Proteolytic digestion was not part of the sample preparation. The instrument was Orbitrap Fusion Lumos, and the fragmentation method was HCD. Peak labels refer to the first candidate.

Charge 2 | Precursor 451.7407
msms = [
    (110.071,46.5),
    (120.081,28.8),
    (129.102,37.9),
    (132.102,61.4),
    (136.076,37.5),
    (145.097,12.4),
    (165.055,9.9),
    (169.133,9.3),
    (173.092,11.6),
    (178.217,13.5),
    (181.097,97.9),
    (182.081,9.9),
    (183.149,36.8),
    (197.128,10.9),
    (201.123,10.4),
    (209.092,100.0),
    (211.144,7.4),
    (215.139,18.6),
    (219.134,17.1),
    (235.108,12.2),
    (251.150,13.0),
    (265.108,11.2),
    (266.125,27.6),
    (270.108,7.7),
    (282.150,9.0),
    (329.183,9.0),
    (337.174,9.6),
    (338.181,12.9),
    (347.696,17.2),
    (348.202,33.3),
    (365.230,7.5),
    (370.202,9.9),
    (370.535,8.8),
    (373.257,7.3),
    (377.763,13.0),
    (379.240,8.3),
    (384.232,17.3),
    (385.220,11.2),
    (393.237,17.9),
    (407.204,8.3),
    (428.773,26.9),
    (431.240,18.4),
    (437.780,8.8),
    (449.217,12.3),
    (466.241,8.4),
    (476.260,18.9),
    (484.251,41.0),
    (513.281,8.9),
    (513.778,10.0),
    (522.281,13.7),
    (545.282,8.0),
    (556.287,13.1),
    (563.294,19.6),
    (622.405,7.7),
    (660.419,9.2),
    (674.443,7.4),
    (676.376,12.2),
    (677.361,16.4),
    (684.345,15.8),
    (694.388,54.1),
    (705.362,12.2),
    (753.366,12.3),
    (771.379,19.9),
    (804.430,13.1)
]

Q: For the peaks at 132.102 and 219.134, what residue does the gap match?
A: Difference 87.032, in line with serine (S) (residue mass 87.032).

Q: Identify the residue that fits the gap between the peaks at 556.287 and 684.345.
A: Between the peaks lies a gap of 128.058, matching glutamine (Q), for which the residue mass is 128.059.

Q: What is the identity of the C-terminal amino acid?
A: Leucine or isoleucine, written L/I.

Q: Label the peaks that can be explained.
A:
132.102	y1
219.134	y2
484.251	y4
694.388	y6
347.696	y6 2+
209.092	b2
556.287	b5
684.345	b6
771.379	b7
201.123	y2-H2O
329.183	y3-H2O
466.241	y4-H2O
676.376	y6-H2O
677.361	y6-NH3
753.366	b7-H2O
181.097	a2
183.149	PI-CO internal
211.144	PI internal
251.150	IH internal
266.125	HQ internal
348.202	PIH internal
476.260	PIHQ internal
563.294	PIHQS internal
110.071	Imm-H

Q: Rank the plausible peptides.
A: (pyro)-QPPIHQSL
Match confidence: near certain, 99%
Other contenders: -

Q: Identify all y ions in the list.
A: y1, y2, y4 and y6.